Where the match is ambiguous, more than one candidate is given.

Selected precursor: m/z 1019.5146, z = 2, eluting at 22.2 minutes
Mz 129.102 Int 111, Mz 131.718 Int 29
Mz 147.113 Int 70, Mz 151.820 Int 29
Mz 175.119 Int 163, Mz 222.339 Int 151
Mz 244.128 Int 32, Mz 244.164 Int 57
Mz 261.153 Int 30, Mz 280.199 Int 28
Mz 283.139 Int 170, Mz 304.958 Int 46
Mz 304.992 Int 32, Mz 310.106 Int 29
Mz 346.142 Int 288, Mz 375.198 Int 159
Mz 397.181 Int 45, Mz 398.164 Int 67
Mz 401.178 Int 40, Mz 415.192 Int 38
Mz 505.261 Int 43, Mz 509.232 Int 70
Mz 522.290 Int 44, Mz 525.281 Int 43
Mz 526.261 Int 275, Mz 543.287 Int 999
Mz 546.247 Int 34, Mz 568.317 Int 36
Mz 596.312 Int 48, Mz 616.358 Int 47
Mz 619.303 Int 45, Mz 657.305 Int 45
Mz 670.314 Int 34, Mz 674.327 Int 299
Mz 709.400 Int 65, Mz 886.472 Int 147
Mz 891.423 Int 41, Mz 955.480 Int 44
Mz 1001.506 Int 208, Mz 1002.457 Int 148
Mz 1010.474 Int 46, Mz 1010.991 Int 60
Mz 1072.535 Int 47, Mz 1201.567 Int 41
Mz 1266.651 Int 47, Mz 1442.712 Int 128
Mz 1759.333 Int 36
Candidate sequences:
* KKDSHLQEADLQVEQNR, 98%
Mods: none
Elemental formula: C84H140N28O31
Mass error: -4.6 ppm
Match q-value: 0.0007
Measured neutral mass: 2037.015 Da
Stretches of unproven order: D3-H5, L11-N16
What each peak is: 175.119 (y1), 568.317 (a5), 596.312 (b5), 709.400 (b6), 886.472 (y7), 891.423 (y15++), 955.480 (y16++), 1001.506 (y8), 1010.991 (precursor-NH3++), 1072.535 (y9), 1201.567 (y10), 1442.712 (y12)

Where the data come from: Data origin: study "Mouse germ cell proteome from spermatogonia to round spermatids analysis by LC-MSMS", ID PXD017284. The sample was prepared from Mus musculus. Sample conditions: material: male germ cells; fraction: fraction 1. The proteins underwent trypsin digestion. The instrument in this experiment was Q Exactive HF; ions were fragmented by HCD.